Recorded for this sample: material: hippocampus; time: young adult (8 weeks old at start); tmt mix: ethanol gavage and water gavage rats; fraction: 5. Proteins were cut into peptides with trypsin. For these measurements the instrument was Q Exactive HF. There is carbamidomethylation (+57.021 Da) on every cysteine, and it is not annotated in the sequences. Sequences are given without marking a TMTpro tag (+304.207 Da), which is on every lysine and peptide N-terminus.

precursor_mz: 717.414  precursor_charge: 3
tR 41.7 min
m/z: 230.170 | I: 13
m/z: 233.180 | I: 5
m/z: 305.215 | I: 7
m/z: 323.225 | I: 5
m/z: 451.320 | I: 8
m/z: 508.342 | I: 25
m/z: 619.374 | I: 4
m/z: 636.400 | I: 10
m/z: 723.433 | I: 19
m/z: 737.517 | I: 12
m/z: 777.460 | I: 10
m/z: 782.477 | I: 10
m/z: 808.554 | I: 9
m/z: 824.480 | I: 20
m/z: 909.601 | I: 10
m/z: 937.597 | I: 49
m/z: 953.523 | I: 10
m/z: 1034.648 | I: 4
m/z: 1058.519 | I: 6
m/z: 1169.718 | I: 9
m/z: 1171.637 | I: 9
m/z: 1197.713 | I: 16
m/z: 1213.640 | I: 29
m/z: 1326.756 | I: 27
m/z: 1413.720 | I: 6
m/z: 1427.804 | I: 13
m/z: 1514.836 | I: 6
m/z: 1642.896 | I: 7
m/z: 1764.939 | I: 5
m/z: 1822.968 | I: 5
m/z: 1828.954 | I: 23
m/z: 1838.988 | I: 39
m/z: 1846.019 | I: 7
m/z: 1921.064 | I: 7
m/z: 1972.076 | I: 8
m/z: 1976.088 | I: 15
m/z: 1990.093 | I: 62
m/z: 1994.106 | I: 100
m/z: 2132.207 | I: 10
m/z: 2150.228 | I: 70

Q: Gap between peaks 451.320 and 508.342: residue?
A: Observed 57.022, residue mass 57.021, matched to glycine (G).

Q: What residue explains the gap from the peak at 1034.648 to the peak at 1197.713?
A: Here the gap is 163.065, a match for tyrosine (Y) with its residue mass of 163.063.

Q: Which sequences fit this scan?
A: KAEPYETSQGK
Certainty: secure

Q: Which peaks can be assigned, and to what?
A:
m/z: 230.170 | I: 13 unknown
m/z: 233.180 | I: 5 unknown
m/z: 305.215 | I: 7 whole tag
m/z: 323.225 | I: 5 unknown
m/z: 451.320 | I: 8 y1
m/z: 508.342 | I: 25 y2
m/z: 619.374 | I: 4 y3-NH3
m/z: 636.400 | I: 10 y3
m/z: 723.433 | I: 19 y4
m/z: 737.517 | I: 12 b1
m/z: 777.460 | I: 10 unknown
m/z: 782.477 | I: 10 unknown
m/z: 808.554 | I: 9 b2
m/z: 824.480 | I: 20 y5
m/z: 909.601 | I: 10 a3
m/z: 937.597 | I: 49 b3
m/z: 953.523 | I: 10 y6
m/z: 1034.648 | I: 4 b4
m/z: 1058.519 | I: 6 unknown
m/z: 1169.718 | I: 9 a5
m/z: 1171.637 | I: 9 unknown
m/z: 1197.713 | I: 16 b5
m/z: 1213.640 | I: 29 y8
m/z: 1326.756 | I: 27 b6
m/z: 1413.720 | I: 6 y10
m/z: 1427.804 | I: 13 b7
m/z: 1514.836 | I: 6 b8
m/z: 1642.896 | I: 7 b9
m/z: 1764.939 | I: 5 unknown
m/z: 1822.968 | I: 5 unknown
m/z: 1828.954 | I: 23 unknown
m/z: 1838.988 | I: 39 unknown
m/z: 1846.019 | I: 7 unknown
m/z: 1921.064 | I: 7 unknown
m/z: 1972.076 | I: 8 unknown
m/z: 1976.088 | I: 15 unknown
m/z: 1990.093 | I: 62 unknown
m/z: 1994.106 | I: 100 unknown
m/z: 2132.207 | I: 10 unknown
m/z: 2150.228 | I: 70 p

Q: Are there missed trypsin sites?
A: 1: after K1.

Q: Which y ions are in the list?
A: y1, y2, y3, y4, y5, y6, y8 and y10.

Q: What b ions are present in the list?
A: b1, b2, b3, b4, b5, b6, b7, b8 and b9.

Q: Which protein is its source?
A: Tousled-like kinase 2 (Tlk2, A0A8I5ZZQ4), residues 108 to 118; the same sequence is also encoded elsewhere (other genes: 1).